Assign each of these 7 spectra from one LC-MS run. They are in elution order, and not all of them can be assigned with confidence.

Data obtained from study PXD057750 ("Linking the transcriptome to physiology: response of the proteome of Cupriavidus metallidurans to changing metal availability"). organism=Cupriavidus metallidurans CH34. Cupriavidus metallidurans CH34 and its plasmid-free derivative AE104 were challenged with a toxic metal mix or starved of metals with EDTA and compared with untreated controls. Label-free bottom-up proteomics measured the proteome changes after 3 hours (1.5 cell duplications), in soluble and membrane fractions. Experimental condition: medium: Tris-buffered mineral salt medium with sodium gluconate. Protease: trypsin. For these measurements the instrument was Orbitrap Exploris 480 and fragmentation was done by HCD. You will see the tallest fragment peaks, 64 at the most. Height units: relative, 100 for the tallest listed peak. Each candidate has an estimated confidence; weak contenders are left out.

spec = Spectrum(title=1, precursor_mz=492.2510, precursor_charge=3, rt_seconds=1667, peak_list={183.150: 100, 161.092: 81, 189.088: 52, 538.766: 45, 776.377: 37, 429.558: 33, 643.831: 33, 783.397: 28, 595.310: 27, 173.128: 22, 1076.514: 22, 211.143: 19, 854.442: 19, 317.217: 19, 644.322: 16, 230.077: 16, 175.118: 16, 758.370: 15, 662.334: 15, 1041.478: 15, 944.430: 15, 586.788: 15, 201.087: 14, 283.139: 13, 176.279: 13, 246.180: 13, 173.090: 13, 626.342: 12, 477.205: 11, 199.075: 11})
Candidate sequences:
* STPLGDKNETDAVK	0.99
Measured neutral mass: 1473.731 Da; Specificity: one end was not made by the enzyme
Fragment ions: int PL-CO 183.150 | a2 161.092 | b2 189.088 | y10++ 538.766 | y7 776.377 | y12+++ 429.558 | y12++ 643.831 | y11++ 595.310 | y10 1076.514 | int PL 211.143 | y3 317.217 | y6-H2O 644.322 | y7-H2O 758.370 | y6 662.334 | y11-NH3++ 586.788 | y2 246.180

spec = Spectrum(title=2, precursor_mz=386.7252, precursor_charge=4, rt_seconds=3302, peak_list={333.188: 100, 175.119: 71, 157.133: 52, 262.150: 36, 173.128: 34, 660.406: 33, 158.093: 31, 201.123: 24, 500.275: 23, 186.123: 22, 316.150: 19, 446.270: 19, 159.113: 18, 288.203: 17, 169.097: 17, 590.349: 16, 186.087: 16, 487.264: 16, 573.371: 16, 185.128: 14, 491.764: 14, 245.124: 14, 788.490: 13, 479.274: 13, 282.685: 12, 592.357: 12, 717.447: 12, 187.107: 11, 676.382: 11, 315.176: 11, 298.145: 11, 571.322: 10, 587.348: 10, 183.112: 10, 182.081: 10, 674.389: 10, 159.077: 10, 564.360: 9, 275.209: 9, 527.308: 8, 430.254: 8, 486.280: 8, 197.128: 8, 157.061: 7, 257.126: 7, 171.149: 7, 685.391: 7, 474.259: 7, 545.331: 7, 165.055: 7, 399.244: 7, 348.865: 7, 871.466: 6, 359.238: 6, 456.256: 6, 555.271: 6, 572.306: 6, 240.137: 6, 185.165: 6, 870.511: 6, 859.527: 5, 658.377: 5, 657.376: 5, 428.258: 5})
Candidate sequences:
* KSLNEIK[Carbamidomethyl]EVLASR	0.70
Measured neutral mass: 1542.872 Da
Fragment ions: y3 333.188 | y1 175.119 | y2 262.150 | y1-NH3 158.093 | b8++ 500.275 | y4 446.270 | b8-NH3++ 491.764 | y2-NH3 245.124 | b12-H2O++ 676.382 | y3-H2O 315.176 | y6 674.389 | y7++ 430.254 | b6 685.391 | y5 545.331 | b5-NH3 555.271 | b5 572.306 | b7 870.511 | b11+++ 428.258

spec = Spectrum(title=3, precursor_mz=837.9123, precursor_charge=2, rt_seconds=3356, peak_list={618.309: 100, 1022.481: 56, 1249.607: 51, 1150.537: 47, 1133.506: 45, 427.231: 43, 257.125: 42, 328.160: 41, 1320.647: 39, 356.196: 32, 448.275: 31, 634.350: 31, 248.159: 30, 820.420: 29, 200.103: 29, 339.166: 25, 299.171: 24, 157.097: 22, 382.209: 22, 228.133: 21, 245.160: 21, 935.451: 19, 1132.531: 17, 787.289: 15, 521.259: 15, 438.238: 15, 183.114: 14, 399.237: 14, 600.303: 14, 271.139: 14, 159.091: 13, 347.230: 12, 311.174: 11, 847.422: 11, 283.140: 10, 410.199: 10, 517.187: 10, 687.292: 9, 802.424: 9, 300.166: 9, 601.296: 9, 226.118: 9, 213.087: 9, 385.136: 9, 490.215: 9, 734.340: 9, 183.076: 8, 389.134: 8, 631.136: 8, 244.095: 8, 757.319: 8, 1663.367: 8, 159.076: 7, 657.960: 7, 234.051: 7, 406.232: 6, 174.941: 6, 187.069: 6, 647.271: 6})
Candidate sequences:
* SANETGDVVAIPN[Deamidated]GTTK	0.70
Measured neutral mass: 1673.810 Da
Fragment ions: y6 618.309 | y2 248.159 | y5 521.259 | y6-H2O 600.303 | y8 802.424 | b4-NH3 385.136 | b2 159.076 | y4 406.232

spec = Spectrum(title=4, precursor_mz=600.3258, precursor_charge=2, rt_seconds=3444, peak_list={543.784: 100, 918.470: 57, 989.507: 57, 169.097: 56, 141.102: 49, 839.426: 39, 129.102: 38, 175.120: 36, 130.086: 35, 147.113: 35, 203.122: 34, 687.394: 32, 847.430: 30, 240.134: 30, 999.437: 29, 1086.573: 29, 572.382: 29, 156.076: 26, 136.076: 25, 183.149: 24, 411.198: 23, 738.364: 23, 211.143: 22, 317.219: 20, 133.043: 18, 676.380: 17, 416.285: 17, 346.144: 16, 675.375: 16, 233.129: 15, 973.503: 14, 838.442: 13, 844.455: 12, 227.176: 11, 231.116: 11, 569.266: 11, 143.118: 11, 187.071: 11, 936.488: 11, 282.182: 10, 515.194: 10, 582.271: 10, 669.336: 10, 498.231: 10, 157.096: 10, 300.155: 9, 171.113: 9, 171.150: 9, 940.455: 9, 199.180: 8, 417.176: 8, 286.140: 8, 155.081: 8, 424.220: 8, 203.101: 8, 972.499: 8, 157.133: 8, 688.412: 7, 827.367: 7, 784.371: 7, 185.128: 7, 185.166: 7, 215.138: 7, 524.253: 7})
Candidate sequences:
* IPAAC[Carbamidomethyl]N[Deamidated]GVVGIK	0.99
Measured neutral mass: 1198.637 Da
Fragment ions: y11++ 543.784 | y9 918.470 | y10 989.507 | int PA 169.097 | int PA-CO 141.102 | y1-H2O 129.102 | y1-NH3 130.086 | y1 147.113 | y7 687.394 | y8 847.430 | int PAA 240.134 | y11 1086.573 | y6 572.382 | a2 183.149 | b2 211.143 | y3 317.219 | C(cam) immonium 133.043 | y4 416.285 | int GI-CO 143.118 | b3 282.182 | int PAAC[Carbamidomethyl]N[Deamidated] 515.194 | int GV 157.096 | int GI 171.113 | b10 940.455 | y8++ 424.220 | b8 784.371

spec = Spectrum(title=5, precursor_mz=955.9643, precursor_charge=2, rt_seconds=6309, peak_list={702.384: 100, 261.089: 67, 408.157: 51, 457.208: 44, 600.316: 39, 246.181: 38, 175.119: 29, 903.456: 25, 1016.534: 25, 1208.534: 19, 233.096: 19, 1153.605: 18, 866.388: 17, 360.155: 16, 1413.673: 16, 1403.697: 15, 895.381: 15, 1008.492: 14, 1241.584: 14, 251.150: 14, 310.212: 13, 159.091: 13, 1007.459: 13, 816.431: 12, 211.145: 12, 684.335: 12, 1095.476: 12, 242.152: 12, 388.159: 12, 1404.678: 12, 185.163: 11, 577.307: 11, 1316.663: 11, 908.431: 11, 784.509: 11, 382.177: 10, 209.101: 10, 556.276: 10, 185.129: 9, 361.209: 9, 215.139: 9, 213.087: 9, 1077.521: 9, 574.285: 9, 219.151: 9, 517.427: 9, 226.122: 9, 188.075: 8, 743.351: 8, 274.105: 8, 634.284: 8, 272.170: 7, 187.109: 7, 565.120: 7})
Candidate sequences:
* MEFVSYHLSNPPFDVK isolated at M+1	0.99
Measured neutral mass: 1909.914 Da (M+1 peak)
Fragment ions: y6 702.384 | b2 261.089 | b3 408.157 | int PPFD 457.208 | y2 246.181 | y8 903.456 | y9 1016.534 | b10 1208.534 | a2 233.096 | y10 1153.605 | int PFD 360.155 | y12 1403.697 | int HL 251.150 | b8 1007.459 | y7 816.431 | int SYH 388.159 | y10++ 577.307 | y11 1316.663 | int PPFDV 556.276 | y3 361.209 | int VS 187.109

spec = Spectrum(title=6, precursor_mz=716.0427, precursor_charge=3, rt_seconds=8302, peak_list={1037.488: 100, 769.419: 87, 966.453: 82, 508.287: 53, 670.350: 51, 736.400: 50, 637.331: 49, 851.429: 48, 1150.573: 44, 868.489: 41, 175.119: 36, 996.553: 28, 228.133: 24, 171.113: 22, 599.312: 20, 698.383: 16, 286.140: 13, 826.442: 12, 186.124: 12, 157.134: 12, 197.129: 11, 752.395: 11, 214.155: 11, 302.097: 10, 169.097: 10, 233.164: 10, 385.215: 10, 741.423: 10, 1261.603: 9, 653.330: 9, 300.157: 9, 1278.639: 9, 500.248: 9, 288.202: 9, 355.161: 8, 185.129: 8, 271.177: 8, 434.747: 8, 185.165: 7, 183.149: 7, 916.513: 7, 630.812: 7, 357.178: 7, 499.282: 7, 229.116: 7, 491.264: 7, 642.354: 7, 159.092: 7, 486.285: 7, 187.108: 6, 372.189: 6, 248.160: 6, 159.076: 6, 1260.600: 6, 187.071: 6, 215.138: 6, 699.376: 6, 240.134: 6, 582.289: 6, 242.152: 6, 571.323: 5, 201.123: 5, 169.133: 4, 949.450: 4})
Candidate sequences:
* AVDAK[Carbamidomethyl]GAVVQLADDVEGYLR	0.70
Measured neutral mass: 2145.106 Da
Fragment ions: y9 1037.488 | b8 769.419 | y8 966.453 | y4 508.287 | b7 670.350 | y6 736.400 | y5 637.331 | y7 851.429 | y10 1150.573 | b9 868.489 | y1 175.119 | b10 996.553 | int VQ 228.133 | b2 171.113 | b6 599.312 | b3 286.140 | int LA-CO 157.134 | b8-NH3 752.395 | int QL-CO 214.155 | int ADD 302.097 | b8++ 385.215 | a8 741.423 | y11-NH3 1261.603 | b7-NH3 653.330 | b6++ 300.157 | y11 1278.639 | y2 288.202 | int LA 185.129 | y2-NH3 271.177 | b9++ 434.747 | y11-H2O++ 630.812 | b4 357.178 | int VE 229.116 | y4-NH3 491.264 | a7 642.354 | int DAK[Carbamidomethyl] 372.189 | int DA-CO 159.076 | int DA 187.071 | b6-NH3 582.289 | int QL 242.152 | a6 571.323 | int VE-CO 201.123

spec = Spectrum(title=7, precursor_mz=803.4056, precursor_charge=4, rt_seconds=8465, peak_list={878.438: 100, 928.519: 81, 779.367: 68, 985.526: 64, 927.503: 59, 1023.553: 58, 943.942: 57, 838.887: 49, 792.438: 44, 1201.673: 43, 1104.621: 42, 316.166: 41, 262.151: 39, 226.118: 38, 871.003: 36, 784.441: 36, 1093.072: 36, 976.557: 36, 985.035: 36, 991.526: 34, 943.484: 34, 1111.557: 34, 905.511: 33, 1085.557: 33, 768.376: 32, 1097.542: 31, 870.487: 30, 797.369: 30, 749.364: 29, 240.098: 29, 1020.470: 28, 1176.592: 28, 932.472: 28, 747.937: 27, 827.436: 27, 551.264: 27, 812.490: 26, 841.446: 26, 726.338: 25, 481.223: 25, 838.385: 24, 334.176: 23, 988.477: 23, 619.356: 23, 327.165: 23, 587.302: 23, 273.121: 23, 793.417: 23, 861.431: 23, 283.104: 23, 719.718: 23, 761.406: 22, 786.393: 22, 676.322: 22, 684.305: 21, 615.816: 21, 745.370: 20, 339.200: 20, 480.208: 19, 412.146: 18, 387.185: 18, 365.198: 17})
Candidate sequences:
* VSFVAETEYPVEQQQQGWQAILNN[Deamidated]FKR	0.30
* VSFVAETEYPVEQQQQGWQAILN[Deamidated]NFKR	0.25
Too few site-determining ions to place the modification firmly.
Measured neutral mass: 3209.593 Da
Fragment ions (first sequence): y6 792.438 | y9 1104.621 | b3-H2O 316.166 | y18++ 1093.072 | y8 976.557 | y7 905.511 | b3 334.176